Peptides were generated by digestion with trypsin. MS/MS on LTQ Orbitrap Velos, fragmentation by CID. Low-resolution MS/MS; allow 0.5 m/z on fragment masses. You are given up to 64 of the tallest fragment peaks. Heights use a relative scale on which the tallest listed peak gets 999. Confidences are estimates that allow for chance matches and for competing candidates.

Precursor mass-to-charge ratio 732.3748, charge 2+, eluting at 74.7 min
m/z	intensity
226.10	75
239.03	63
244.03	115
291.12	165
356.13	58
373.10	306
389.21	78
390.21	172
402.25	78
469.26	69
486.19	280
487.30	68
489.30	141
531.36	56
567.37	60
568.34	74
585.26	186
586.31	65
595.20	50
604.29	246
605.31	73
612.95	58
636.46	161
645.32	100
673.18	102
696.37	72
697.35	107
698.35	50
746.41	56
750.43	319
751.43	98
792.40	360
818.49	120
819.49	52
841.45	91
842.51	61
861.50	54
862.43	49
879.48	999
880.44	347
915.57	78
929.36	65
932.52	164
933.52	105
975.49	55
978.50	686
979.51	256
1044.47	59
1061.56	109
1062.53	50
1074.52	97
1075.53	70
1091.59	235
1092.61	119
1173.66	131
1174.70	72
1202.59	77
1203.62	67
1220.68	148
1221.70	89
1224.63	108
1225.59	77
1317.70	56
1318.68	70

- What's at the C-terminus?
  K (lysine).

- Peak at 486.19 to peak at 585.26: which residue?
  Gap of 99.07 observed, consistent with residue mass 99.07 for valine (V).

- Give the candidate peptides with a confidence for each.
  NEELVENFVVGSK [99%]

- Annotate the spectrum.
  226.10 → b2-H2O
244.03 → b2
291.12 → y3
356.13 → b3-NH3
373.10 → b3
390.21 → y4
469.26 → b4-NH3
486.19 → b4
487.30 → b4 M+1
489.30 → y5
567.37 → b5-H2O
568.34 → b5-NH3
585.26 → b5
586.31 → b5 M+1
636.46 → y6
696.37 → b6-H2O
697.35 → b6-NH3
698.35 → b6-NH3 M+1
750.43 → y7
751.43 → y7 M+1
861.50 → y8-H2O
879.48 → y8
880.44 → y8 M+1
975.49 → b8
978.50 → y9
979.51 → y9 M+1
1074.52 → b9
1075.53 → b9 M+1
1091.59 → y10
1092.61 → y10 M+1
1173.66 → b10
1174.70 → b10 M+1
1220.68 → y11
1221.70 → y11 M+1
1317.70 → b12

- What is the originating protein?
  Uncharacterized protein (mhp098, Q601V3, Mesomycoplasma hyopneumoniae), residues 64 to 76.